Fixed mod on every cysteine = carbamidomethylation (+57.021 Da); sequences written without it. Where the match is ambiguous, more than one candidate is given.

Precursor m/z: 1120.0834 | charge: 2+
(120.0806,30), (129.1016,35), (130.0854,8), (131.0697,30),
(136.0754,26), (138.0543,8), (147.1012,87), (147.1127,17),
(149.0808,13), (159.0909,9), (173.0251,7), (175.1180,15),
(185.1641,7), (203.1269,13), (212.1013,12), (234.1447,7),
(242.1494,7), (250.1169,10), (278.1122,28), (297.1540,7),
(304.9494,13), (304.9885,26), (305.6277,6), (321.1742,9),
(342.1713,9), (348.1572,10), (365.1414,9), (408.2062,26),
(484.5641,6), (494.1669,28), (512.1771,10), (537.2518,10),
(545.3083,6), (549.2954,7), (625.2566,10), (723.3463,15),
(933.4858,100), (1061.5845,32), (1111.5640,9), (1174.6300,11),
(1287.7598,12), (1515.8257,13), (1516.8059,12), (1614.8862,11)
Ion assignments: {"y9": 933.4858, "y1-H2O": 129.1016, "y10": 1061.5845, "b2": 278.1122, "b4-H2O": 494.1669, "y4": 408.2062, "imm. Y": 136.0754, "y1": 147.1127, "y7": 723.3463, "y14": 1515.8257, "y12": 1287.7598, "b13": 1516.8059, "y15": 1614.8862, "y5": 537.2518, "b4": 512.1771, "b5": 625.2566, "a2": 250.1169, "internal SM[+15.9949]I": 348.1572, "y3": 321.1742, "b3": 365.1414, "parent-NH3²⁺": 1111.5640, "y1-NH3": 130.0854, "y2": 234.1447}
Call: NYSM[+15.9949]IVNNLLKPISVESSSK
Reliability: very high
Molecular formula: C97H163N25O33S
Calculated monoisotopic mass: 2238.1566 Da
Precursor mass error: -1.9 ppm
Share of listed intensity explained: 58%
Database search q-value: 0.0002
Protein match: Calcyclin-binding protein (Cacybp, Q9CXW3)
Residues: 125-144
Precursor neutral mass: 2238.152 Da
Residues whose order the peaks leave open: N1-Y2, P12-I13, S14-V15

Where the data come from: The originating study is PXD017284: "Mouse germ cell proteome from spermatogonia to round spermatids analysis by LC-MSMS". Taxon: Mus musculus. Cleaved with trypsin. Instrument: Q Exactive HF; fragmentation: HCD.